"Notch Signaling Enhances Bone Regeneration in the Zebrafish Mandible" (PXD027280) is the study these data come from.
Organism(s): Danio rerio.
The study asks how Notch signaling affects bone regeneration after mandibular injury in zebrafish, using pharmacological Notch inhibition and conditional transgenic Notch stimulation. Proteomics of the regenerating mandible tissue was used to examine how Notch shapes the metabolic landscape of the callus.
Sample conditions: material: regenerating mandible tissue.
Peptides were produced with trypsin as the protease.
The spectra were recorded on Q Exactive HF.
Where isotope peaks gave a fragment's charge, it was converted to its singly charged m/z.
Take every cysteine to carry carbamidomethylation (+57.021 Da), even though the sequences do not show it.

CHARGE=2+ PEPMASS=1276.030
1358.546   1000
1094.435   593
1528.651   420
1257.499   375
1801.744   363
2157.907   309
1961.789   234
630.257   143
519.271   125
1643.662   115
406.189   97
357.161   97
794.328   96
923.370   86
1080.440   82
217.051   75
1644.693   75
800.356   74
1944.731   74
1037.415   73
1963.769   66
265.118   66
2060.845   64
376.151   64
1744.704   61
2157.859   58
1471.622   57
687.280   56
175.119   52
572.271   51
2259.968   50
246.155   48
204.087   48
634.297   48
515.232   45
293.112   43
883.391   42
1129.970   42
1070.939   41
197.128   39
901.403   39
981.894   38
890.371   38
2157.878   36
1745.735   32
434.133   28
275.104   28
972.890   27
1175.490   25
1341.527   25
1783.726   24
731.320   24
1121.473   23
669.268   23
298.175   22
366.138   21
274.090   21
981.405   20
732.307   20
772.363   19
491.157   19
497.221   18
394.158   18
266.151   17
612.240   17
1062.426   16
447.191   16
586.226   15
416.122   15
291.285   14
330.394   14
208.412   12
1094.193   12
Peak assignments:
175.119: y1 +R
246.155: y2 +A
406.189: y3 +C
519.271: y4 +L
634.297: y5 +D
794.328: y6 +C
923.370: y7 +E
1037.415: y8 +N
1094.435: y9 +G
1257.499: y10 +Y
1358.546: y11 +T
1471.622: y12 +I
1528.651: y13 +G
1643.662: y14 +D
1801.744: y16 +GT
1961.789: y17 +C
2060.845: y18 +V
2157.907: y19 +P
1129.970: y20^2 +T
293.112: b2 +EY
394.158: b3 +T
1080.440: b10
1341.527: y11-NH3
1783.726: y16-H2O
1944.731: y17-NH3
972.890: y17-NH3^2
1070.939: y19-NH3^2
1121.473: y20-NH3^2
275.104: b2-H2O
376.151: b3-H2O
572.271: b5-H2O
732.307: b6-H2O
890.371: b8-H2O
1062.426: b10-H2O
1175.490: b11-H2O
265.118: a2
197.128: int. PV
298.175: int. TPV
357.161: int. PVC
434.133: int. CGTD
515.232: int. PVCGT
630.257: int. PVCGTD
Leading candidate: EYTPVCGTDGITYGNECDLCAR 0.99
Modifications: only the fixed ones | Calculated monoisotopic mass: 2550.0461 Da | Backbone bonds with an ion: 19 of 21 | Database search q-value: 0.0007 | Organism: Danio rerio | Observed mass: 2550.045 Da